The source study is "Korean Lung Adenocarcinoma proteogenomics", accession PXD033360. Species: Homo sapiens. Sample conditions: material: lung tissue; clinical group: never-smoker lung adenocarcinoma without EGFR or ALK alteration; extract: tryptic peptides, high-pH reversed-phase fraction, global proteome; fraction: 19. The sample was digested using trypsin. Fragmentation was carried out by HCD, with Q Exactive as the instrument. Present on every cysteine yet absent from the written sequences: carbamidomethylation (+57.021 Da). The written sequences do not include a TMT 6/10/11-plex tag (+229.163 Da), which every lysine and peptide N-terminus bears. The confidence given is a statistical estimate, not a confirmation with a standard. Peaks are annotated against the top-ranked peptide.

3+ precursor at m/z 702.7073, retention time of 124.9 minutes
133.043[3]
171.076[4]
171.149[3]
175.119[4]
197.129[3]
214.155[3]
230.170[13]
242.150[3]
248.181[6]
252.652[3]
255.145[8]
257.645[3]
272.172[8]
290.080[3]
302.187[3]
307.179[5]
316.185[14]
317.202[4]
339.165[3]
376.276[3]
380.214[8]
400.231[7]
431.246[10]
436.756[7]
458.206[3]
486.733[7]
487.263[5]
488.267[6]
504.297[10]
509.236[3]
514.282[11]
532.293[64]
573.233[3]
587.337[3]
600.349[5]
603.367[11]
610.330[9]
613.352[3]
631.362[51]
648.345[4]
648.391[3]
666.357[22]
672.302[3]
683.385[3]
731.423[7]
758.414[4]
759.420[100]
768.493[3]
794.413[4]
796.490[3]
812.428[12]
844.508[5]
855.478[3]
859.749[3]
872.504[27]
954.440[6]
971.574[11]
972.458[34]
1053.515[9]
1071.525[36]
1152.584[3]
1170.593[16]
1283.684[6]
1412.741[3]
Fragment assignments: 175.119 is y(1), 272.172 is y(2), 400.231 is y(3), 487.263 is y(4), 600.349 is y(5), 317.202 is b(1), 431.246 is b(2), 532.293 is b(3), 631.362 is b(4), 759.420 is b(5), 872.504 is b(6), 971.574 is b(7), 255.145 is y(2)-NH3, 683.385 is y(6)-CH4SO, 812.428 is y(7)-CH4SO, 972.458 is y(8)-CH4SO, 1071.525 is y(9)-CH4SO, 1170.593 is y(10)-CH4SO, 1283.684 is y(11)-CH4SO, 514.282 is b(3)-H2O, 613.352 is b(4)-H2O, 855.478 is b(6)-NH3, 504.297 is a(3), 603.367 is a(4), 731.423 is a(5), 844.508 is a(6), 214.155 is QI-CO internal, 242.150 is QI internal, 290.080 is CE internal, 133.043 is C(cam) immonium, 230.170 is whole tag
Top hit: SNTVQIVVCEM[Oxidation]LSQPR (confidence 0.90)
Modifications: oxidation on M11 | Molecular formula: C85[13C]4H153N24[15N]O29S2 | Monoisotopic mass: 2105.0812 Da | Explained intensity: 74% | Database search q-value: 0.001 | From protein: Platelet endothelial cell adhesion molecule (PECAM1, P16284) | Position in protein: 397-412 | Taxon: Homo sapiens | Neutral mass: 2105.100 Da | Residues the ladder does not order: V8-M11